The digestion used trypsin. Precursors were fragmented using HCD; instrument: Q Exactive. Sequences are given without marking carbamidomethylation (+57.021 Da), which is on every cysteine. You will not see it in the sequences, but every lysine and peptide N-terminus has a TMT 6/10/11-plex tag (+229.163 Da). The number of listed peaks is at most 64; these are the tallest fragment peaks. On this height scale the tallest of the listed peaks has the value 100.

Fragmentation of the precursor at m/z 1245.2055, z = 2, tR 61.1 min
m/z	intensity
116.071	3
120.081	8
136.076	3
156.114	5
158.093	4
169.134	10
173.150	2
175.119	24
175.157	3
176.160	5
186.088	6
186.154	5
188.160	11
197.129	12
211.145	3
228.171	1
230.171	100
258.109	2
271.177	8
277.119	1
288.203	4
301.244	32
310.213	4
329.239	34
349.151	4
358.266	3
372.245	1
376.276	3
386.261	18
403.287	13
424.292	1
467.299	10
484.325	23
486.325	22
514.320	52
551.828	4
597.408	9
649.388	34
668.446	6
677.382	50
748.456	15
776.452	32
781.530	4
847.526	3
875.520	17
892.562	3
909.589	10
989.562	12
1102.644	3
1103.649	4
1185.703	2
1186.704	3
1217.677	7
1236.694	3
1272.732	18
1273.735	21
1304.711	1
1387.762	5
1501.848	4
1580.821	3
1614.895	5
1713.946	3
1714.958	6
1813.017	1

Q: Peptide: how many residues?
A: It contains 20 residues.

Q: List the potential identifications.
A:
1) VGQYVVNLDSFEQLALPVLR - secure

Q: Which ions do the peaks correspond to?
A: 230.171 whole tag, 514.320 b_3+, 677.382 b_4+, 329.239 b_1+, 649.388 a_4+, 301.244 a_1+, 776.452 b_5+, 175.119 y_1+, 484.325 y_4+, 486.325 a_3+, 1273.735 y_11+ M+1, 386.261 b_2+, 1272.732 y_11+, 875.520 b_6+, 748.456 a_5+, 989.562 b_7+, 197.129 int(PV), 467.299 y_4-NH3+, 909.589 y_8+, 169.134 int(PV-CO), 597.408 y_5+, 120.081 Imm-F, 271.177 y_2-NH3+, 1217.677 b_9+, 668.446 y_6+, 186.088 int(GQ), 1714.958 y_15+ M+1, 1387.762 y_12+, 1614.895 y_14+, 158.093 y_1-NH3+, 781.530 y_7+, 310.213 int(LPV), 349.151 int(GQY), 288.203 y_2+, 1103.649 b_8+ M+1, 892.562 y_8-NH3+, 847.526 a_6+, 1102.644 b_8+, 1713.946 y_15+, 136.076 Imm-Y, 1236.694 precursor-NH3++, 1580.821 b_12+, 358.266 a_2+, 1186.704 y_10+ M+1, 211.145 int(LP), 1185.703 y_10+, 258.109 int(EQ), 277.119 int(FE), 1813.017 y_16+, 1304.711 b_10+

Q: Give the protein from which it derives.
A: Cancer-related nucleoside-triphosphatase homolog (Ntpcr, Q9CQA9), residues 78 to 97.

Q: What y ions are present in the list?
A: y1, y2, y4, y5, y6, y7, y8, y10, y11, y12, y14, y15 and y16.

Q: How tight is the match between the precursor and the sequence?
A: The calculated m/z is 1245.2019, so the error is +2.9 ppm.

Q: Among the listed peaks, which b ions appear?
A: b1, b2, b3, b4, b5, b6, b7, b8, b9, b10 and b12.